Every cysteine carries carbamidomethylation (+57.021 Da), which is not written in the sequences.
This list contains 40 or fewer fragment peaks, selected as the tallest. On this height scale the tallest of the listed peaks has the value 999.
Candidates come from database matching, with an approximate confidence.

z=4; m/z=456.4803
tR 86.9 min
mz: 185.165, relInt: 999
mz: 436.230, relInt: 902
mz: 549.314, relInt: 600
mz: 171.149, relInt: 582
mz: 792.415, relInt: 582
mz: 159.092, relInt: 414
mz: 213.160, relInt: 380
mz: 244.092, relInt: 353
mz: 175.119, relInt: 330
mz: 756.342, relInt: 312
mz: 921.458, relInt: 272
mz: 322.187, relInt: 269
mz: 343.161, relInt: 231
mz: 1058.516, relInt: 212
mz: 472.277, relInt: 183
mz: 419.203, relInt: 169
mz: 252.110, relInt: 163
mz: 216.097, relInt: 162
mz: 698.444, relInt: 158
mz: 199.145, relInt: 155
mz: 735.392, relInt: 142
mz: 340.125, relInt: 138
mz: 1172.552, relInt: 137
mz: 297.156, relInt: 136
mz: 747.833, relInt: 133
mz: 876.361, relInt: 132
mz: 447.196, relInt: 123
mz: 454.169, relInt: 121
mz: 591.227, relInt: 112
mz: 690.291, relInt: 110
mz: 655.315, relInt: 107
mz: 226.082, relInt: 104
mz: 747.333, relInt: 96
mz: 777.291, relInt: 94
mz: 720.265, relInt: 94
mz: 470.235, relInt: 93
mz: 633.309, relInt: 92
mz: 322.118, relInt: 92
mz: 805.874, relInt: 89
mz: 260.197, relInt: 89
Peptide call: IVVSDHNHEGWLNFR (confident, 99%)
Mods: none
Share of listed intensity explained: 76%
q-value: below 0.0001
Peak assignments:
185.165 → a2
436.230 → y3
549.314 → y4
171.149 → int(VV-28)
792.415 → y6
159.092 → imm W
213.160 → b2
175.119 → y1
756.342 → y12^2
921.458 → y7
322.187 → y2
1058.516 → y8
419.203 → y3-17
252.110 → int(HN)
199.145 → int(VV)
735.392 → y5
340.125 → int(SDH)
1172.552 → y9
747.833 → y12-17^2
454.169 → int(SDHN)
655.315 → y10^2
747.333 → y12-18^2
805.874 → y13^2

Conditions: The analysed material came from Rattus norvegicus. Sample details: strain: Sprague-Dawley; material: liver; treatment: none (standard diet alone); dose: 0 mg/kg body weight; medium: standard diet; time: 12 weeks. Protein digestion was performed with trypsin. Fragmentation by HCD; spectra measured on Q Exactive.